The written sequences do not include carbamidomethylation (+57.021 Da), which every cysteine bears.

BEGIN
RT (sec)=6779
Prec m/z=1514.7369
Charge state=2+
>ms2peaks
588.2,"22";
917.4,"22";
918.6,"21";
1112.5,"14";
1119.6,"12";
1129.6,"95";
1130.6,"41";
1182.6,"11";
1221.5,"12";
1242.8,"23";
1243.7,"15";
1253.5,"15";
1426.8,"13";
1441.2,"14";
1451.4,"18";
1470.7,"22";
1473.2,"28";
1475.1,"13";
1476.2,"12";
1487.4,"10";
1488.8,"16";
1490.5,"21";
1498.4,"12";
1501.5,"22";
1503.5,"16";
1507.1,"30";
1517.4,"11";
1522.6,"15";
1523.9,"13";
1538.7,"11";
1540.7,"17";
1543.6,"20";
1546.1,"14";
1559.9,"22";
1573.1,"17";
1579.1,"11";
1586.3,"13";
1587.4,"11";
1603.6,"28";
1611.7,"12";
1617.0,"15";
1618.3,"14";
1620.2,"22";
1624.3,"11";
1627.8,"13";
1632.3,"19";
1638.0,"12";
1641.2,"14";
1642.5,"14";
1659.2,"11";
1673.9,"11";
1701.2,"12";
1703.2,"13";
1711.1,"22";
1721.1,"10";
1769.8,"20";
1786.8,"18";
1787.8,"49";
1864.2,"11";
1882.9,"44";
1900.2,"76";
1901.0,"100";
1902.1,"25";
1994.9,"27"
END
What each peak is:
m/z 588.2: y5
m/z 917.4: y8
m/z 1129.6: y10
m/z 1242.8: y11
m/z 1488.8: y13
m/z 1603.6: y14
m/z 1182.6: b10
m/z 1540.7: b13
m/z 1786.8: b15
m/z 1900.2: b16
m/z 1112.5: y10-NH3
m/z 1470.7: y13-H2O
m/z 1522.6: b13-H2O
m/z 1769.8: b15-NH3
m/z 1882.9: b16-NH3
m/z 1130.6: y10 isotope
m/z 1243.7: y11 isotope
Matches: {"KEVYMPSSIFQDDFVIPDISEPGTWK": "90%"}
Formula: C140H206N30O43S
Calculated monoisotopic mass: 3027.4576 Da
Precursor mass error: +0.6 ppm
Matched intensity: 37%
Backbone bonds with an ion: 7 of 25
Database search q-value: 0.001
Observed mass: 3027.459 Da
Residues the ladder does not order: K1-F10, Q11-D12, F14-V15, P17-D18, I19-E21, P22-K26

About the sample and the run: In terms of species, the sample is from Homo sapiens. Plasma immunodepleted of 14 abundant proteins (MARS-14), acetone precipitated, S-Trap trypsin digestion; nanoLC (125 min gradient, C18) on Orbitrap Elite, label-free quantification with MaxQuant. Proteolytic enzyme: trypsin. Note that the data were acquired on LTQ Orbitrap Elite with CID fragmentation. Fragments were measured at unit resolution, so match them within 0.5 m/z.